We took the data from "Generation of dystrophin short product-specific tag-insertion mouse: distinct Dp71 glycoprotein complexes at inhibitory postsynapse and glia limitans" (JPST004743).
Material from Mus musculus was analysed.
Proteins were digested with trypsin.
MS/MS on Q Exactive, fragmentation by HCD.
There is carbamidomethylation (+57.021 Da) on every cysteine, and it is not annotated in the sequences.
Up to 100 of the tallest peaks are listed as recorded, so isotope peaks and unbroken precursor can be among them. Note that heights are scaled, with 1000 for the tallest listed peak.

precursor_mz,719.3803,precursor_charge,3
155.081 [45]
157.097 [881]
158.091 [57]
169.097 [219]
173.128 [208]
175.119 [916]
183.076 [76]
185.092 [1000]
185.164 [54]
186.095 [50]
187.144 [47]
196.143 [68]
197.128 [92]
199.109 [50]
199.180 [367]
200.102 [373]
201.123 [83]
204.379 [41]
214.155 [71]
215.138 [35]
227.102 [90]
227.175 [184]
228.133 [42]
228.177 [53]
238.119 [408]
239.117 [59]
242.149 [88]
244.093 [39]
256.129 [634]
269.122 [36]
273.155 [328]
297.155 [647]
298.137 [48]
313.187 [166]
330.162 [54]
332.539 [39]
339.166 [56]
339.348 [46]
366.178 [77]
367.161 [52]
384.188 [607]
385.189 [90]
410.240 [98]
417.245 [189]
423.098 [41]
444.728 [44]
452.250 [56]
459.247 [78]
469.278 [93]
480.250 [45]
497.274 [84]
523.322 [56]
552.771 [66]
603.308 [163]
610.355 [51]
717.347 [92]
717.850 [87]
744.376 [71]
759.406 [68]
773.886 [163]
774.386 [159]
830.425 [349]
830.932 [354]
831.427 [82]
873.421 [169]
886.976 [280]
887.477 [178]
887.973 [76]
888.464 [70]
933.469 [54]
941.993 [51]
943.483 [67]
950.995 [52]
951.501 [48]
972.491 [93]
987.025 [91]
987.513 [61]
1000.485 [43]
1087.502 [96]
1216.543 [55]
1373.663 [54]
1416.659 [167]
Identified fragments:
175.119 → y1 +R
417.245 → y3 +LE
603.308 → y5 +GE
759.406 → y6 +R
888.464 → y7 +E
444.728 → y7++
552.771 → y9++ +SE
717.347 → y12++ +SLE
773.886 → y13++ +I
830.425 → y14++ +L
886.976 → y15++ +I
950.995 → y16++ +Q
185.092 → b2 +SP
256.129 → b3 +A
384.188 → b4 +Q
497.274 → b5 +I
610.355 → b6 +L
158.091 → y1-NH3
1000.485 → y8-NH3
1087.502 → y9-NH3
1216.543 → y10-NH3
1416.659 → y12-NH3
941.993 → y16-H2O++
238.119 → b3-H2O
366.178 → b4-H2O
367.161 → b4-NH3
480.250 → b5-NH3
157.097 → a2
228.133 → a3
469.278 → a5
169.097 → internal PA
173.128 → internal IS-CO
199.180 → internal IL-CO
200.102 → internal AQ
201.123 → internal IS
214.155 → internal QI-CO
227.175 → internal IL
242.149 → internal QI
297.155 → internal PAQ
313.187 → internal AQI
410.240 → internal PAQI
523.322 → internal PAQIL
186.095 → b2 isotope
228.177 → internal IL isotope
385.189 → b4 isotope
717.850 → y12++ isotope
774.386 → y13++ isotope
830.932 → y14++ isotope
831.427 → y14++ 2nd isotope
887.477 → y15++ isotope
887.973 → y15++ 2nd isotope
951.501 → y16++ isotope
Proposed peptide: SPAQILISLESEERGELER, probability 99%
Modifications: none
Elemental formula: C91H154N26O34
Explained intensity: 83%
Backbone bonds with an ion: 12 of 18
Protein match: Dystrophin (Dmd, P11531)
Taxon: Mus musculus
Measured neutral mass: 2155.119 Da
Order taken from the database: S1-P2, S8-E10, S11-E12, G15-E16, L17-E18